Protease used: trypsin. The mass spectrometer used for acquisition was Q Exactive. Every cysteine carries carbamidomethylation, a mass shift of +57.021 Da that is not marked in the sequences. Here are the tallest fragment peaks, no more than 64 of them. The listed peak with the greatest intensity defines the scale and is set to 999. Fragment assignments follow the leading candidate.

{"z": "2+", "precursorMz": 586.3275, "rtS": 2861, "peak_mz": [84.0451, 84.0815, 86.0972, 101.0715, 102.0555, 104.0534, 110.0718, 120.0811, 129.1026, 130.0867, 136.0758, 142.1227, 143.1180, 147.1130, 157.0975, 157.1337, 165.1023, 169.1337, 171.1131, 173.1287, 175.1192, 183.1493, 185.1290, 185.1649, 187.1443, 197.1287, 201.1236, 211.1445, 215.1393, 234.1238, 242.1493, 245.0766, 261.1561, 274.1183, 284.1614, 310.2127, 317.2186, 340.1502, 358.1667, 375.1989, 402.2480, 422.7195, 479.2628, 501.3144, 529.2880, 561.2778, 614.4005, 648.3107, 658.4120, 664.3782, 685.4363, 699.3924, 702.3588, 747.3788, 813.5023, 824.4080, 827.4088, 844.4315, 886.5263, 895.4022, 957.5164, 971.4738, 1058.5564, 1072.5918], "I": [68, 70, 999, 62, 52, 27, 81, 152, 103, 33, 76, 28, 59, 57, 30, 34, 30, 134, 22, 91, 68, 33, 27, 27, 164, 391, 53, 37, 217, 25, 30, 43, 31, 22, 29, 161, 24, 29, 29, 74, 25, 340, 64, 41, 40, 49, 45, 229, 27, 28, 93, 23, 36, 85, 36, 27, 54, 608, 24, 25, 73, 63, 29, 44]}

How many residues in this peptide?
Residue count: 10.

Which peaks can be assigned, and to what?
y1 = 147.1130, y2 = 261.1561, y3 = 375.1989, y4 = 561.2778, y5 = 648.3107, y6 = 747.3788, y7 = 844.4315, y7^2 = 422.7195, y8 = 957.5164, y8^2 = 479.2628, y9 = 1058.5564, b2 = 215.1393, y1-18 = 129.1026, y1-17 = 130.0867, y7-17 = 827.4088, b2-18 = 197.1287, b3-18 = 310.2127, a2 = 187.1443, internal-LP-28 = 183.1493, internal-LP = 211.1445, internal-SW = 274.1183, internal-PVS = 284.1614, imm(K-17) = 84.0815, imm(L/I) = 86.0972

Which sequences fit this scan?
- LTLPVSWNNK (confidence 99%)

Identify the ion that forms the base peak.
That peak, m/z 86.0972, is imm(L/I): the immonium ion of leucine or isoleucine.

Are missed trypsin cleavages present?
No, none.